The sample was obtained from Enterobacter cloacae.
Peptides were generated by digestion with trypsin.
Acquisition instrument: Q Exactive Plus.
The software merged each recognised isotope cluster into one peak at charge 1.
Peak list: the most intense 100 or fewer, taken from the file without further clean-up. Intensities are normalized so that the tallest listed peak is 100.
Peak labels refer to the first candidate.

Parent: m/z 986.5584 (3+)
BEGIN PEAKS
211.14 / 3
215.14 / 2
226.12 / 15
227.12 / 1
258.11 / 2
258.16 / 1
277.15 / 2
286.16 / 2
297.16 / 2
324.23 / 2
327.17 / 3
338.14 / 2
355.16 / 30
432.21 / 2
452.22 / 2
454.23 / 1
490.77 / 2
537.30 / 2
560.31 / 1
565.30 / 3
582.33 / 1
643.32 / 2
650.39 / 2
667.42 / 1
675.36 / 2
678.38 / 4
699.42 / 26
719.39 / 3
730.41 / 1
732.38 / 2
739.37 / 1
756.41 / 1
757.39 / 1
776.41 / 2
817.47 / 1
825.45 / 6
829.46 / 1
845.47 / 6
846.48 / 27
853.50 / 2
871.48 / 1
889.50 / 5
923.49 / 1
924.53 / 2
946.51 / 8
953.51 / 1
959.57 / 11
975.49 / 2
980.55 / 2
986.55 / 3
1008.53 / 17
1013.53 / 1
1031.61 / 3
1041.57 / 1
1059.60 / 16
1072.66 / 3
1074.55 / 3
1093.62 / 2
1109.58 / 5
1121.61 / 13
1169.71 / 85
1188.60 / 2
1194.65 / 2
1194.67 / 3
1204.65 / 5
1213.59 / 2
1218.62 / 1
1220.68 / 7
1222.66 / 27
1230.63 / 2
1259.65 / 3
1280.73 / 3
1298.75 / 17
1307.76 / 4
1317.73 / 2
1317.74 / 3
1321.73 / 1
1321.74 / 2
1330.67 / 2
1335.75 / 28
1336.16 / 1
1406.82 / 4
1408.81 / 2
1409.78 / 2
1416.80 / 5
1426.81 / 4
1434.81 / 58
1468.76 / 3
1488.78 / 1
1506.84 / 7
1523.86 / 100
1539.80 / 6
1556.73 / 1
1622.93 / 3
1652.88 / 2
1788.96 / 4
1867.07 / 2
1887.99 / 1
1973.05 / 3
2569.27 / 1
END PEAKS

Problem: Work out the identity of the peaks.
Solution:
211.14	int. PL
215.14	b2
226.12	int. PQ
227.12	int. PQ isotope
258.11	int. QE
277.15	int. IY
297.16	int. PAQ
324.23	int. PLL
355.16	int. PQE
452.22	int. PQEP
454.23	int. VPQE
565.30	b6-NH3
582.33	b6
678.38	int. PQEPLL
699.42	y6
719.39	b7
776.41	b8
829.46	y7-NH3
846.48	y7
871.48	b9-H2O
889.50	b9
946.51	b10
959.57	y8
980.55	precursor-H2O+++
1031.61	a11
1059.60	b11
1072.66	y9
1121.61	b21-NH3++
1169.71	y10
1194.67	a12
1204.65	b12-H2O
1222.66	b12
1280.73	y11-H2O
1298.75	y11
1307.76	a13
1317.73	b13-H2O
1335.75	b13
1406.82	a14
1408.81	y12-H2O
1409.78	y12-NH3
1416.80	b14-H2O
1426.81	y12
1434.81	b14
1506.84	y13-NH3
1523.86	y13
1622.93	y14
1788.96	b17

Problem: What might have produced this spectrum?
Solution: {"LTPAQAHGLGIYLVPQEPLLFPNLTVR": "99%"}

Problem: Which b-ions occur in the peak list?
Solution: b2, b6, b7, b8, b9, b10, b11, b12, b13, b14 and b17.

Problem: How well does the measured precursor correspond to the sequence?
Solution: The calculated m/z comes out at 986.5586, for an error of -0.2 ppm.